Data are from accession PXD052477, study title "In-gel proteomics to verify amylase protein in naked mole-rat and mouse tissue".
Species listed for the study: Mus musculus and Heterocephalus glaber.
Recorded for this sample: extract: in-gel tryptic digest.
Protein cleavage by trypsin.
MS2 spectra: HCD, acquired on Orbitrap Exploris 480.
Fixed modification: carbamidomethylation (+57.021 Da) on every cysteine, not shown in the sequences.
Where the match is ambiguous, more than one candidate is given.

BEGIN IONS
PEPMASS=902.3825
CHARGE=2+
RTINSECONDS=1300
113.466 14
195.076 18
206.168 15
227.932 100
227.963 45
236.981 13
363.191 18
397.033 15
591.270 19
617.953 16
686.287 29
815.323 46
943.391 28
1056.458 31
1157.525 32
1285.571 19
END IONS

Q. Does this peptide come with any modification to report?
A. Yes, record oxidation on M2 and deamidation on Q13.

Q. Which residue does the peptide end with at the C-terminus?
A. Lysine, i.e. K.

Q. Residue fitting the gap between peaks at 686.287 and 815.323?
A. Gap: 129.036 | Match: glutamate (E) | Residue mass: 129.043

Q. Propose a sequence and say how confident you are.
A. EM[+15.9949]QNQTLQECYSQ[+0.9840]K
Confidence in the match: probable

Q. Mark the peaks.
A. 363.191 -> y(3), 686.287 -> y(5), 815.323 -> y(6), 943.391 -> y(7), 1157.525 -> y(9), 1285.571 -> y(10)